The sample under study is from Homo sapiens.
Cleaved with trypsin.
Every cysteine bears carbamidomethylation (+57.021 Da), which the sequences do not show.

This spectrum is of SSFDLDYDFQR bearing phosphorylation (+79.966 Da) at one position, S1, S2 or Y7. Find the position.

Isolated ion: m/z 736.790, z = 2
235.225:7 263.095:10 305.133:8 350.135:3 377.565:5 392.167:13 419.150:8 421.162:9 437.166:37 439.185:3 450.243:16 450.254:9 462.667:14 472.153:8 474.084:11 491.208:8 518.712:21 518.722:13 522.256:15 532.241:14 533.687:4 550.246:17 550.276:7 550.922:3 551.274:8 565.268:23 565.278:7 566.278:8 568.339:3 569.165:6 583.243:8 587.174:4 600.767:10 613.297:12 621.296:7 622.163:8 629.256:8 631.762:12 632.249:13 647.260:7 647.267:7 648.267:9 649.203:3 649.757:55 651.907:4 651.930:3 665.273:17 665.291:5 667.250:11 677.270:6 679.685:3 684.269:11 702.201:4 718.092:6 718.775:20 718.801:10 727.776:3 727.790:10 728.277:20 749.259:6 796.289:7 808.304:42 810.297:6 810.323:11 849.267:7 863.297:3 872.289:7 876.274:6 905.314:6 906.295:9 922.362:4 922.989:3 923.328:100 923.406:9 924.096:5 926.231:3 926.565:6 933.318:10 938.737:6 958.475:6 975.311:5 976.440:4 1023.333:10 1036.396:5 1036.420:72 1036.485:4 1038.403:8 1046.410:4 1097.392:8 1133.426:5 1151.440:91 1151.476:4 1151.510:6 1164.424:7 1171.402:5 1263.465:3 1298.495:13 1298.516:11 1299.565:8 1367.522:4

The peptide is SSFDLDY[Phospho]DFQR, with the modification on Y7. For y6 at 923.328, y7 at 1036.420 and y8 at 1151.440, Y7 gives a match and placement on S2 gives none. When tested against y6 at 923.328, y7 at 1036.420 and y8 at 1151.440, the placement at Y7 holds and the placement at S1 does not.

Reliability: firm, 99%
Fragment assignments: 450.24 y3, 565.28 y4, 808.30 y5, 923.33 y6, 1036.42 y7, 518.71 y7^2, 1151.44 y8, 1298.52 y9, 649.76 y9^2, 437.17 b4, 550.25 b5, 665.27 b6, 1023.33 b8, 905.31 y6-H2O, 906.30 y6-NH3, 1133.43 y8-H2O, 1367.52 y10-H2O, 684.27 y10-H2O^2, 419.15 b4-H2O, 532.24 b5-H2O, 647.27 b6-H2O, 522.26 a5, 727.79 prec-H2O^2, 728.28 prec-NH3^2, 350.14 internal-SFD, 587.17 internal-DLDY[Phospho]